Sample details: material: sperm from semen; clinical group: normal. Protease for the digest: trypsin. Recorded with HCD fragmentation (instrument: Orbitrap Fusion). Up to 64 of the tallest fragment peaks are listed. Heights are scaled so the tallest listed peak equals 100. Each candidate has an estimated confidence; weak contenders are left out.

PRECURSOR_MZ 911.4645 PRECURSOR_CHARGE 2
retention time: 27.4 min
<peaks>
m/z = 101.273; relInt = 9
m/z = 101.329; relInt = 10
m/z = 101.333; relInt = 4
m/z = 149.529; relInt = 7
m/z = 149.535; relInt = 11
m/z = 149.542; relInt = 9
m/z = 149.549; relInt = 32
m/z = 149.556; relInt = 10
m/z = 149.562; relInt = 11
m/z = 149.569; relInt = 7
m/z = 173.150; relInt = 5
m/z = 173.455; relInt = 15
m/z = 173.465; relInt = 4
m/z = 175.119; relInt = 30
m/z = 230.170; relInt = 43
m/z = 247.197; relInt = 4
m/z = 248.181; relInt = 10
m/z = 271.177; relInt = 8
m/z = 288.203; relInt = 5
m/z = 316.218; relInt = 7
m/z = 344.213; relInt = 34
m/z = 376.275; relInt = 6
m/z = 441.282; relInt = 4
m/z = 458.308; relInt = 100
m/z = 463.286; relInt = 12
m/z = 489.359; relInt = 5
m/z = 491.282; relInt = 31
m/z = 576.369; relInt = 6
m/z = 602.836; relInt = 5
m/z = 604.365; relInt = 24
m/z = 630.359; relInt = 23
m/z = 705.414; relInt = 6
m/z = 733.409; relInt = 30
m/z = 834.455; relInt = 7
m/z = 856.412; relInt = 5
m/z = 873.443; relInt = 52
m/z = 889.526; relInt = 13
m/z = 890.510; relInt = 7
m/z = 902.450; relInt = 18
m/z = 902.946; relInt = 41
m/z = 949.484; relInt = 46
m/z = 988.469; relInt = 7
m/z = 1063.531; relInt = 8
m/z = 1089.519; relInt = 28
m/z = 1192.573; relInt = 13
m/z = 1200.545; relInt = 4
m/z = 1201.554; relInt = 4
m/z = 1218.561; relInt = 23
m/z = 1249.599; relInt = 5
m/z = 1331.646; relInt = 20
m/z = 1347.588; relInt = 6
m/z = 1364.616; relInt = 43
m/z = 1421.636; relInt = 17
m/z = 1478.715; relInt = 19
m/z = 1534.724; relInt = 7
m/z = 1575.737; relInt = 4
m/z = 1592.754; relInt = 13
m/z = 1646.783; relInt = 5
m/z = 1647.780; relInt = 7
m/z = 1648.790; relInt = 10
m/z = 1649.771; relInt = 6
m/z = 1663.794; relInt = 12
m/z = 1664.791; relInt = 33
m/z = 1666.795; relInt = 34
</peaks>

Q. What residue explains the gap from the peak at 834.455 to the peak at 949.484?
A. Gap 115.029: aspartate (D), residue mass 115.027.

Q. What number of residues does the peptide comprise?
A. 14 residues long.

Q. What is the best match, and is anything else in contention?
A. (+229.16)-NFLETDNEGN(+0.98)GILR (0.99)

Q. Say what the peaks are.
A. 175.12 is y1; 288.20 is y2; 458.31 is y4; 630.36 is y6; 873.44 is y8; 988.47 is y9; 1089.52 is y10; 1218.56 is y11; 1331.65 is y12; 1478.72 is y13; 344.21 is b1; 491.28 is b2; 604.37 is b3; 733.41 is b4; 834.46 is b5; 949.48 is b6; 1063.53 is b7; 1192.57 is b8; 1249.60 is b9; 1364.62 is b10; 1421.64 is b11; 1534.72 is b12; 271.18 is y2-NH3; 441.28 is y4-NH3; 856.41 is y8-NH3; 1200.55 is y11-H2O; 1347.59 is b10-NH3; 316.22 is a1; 463.29 is a2; 576.37 is a3; 705.41 is a4; 902.45 is prec-H2O++; 902.95 is prec-NH3++; 230.17 is whole tag; 1201.55 is y11-H2O iso1

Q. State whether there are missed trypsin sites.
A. No.

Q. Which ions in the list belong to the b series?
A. b1, b2, b3, b4, b5, b6, b7, b8, b9, b10, b11 and b12.